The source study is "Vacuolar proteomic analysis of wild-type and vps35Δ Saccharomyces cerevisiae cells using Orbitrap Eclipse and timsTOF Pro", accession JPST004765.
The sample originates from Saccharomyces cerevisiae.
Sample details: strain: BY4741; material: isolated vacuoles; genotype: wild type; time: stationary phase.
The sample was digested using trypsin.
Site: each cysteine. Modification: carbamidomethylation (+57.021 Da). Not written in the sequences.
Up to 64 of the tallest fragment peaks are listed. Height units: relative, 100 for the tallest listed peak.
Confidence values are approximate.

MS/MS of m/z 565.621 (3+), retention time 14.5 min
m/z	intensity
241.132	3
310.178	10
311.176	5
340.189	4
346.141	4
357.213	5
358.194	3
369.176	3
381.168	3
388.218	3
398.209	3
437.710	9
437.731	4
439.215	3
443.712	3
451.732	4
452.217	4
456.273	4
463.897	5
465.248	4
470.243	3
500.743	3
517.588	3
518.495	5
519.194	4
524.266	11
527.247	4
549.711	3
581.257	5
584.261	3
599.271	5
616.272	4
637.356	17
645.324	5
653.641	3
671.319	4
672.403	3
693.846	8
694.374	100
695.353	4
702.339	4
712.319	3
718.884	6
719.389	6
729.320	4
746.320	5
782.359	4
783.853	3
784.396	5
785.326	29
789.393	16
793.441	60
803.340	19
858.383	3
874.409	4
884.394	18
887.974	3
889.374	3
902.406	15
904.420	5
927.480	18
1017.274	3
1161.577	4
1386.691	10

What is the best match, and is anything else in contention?
EETKEEGVVGLDVYK (0.99)

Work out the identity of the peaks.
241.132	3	?
310.178	10	y2
311.176	5	?
340.189	4	?
346.141	4	?
357.213	5	?
358.194	3	?
369.176	3	?
381.168	3	?
388.218	3	y7-H2O++
398.209	3	?
437.710	9	?
437.731	4	?
439.215	3	?
443.712	3	?
451.732	4	?
452.217	4	?
456.273	4	?
463.897	5	?
465.248	4	?
470.243	3	?
500.743	3	?
517.588	3	?
518.495	5	?
519.194	4	?
524.266	11	y4
527.247	4	?
549.711	3	?
581.257	5	?
584.261	3	?
599.271	5	b5-H2O
616.272	4	?
637.356	17	y5
645.324	5	?
653.641	3	?
671.319	4	?
672.403	3	?
693.846	8	?
694.374	100	y6
695.353	4	?
702.339	4	?
712.319	3	?
718.884	6	y13++
719.389	6	y13++ isotope
729.320	4	?
746.320	5	b6
782.359	4	?
783.853	3	?
784.396	5	?
785.326	29	b7-H2O
789.393	16	?
793.441	60	y7
803.340	19	b7
858.383	3	?
874.409	4	a8
884.394	18	b8-H2O
887.974	3	?
889.374	3	?
902.406	15	b8
904.420	5	?
927.480	18	?
1017.274	3	?
1161.577	4	?
1386.691	10	?

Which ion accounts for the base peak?
m/z 694.374, ion y6, the last 6 residues (GLDVYK), charge 1+.

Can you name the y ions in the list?
y2, y4, y5, y6, y7 and y13.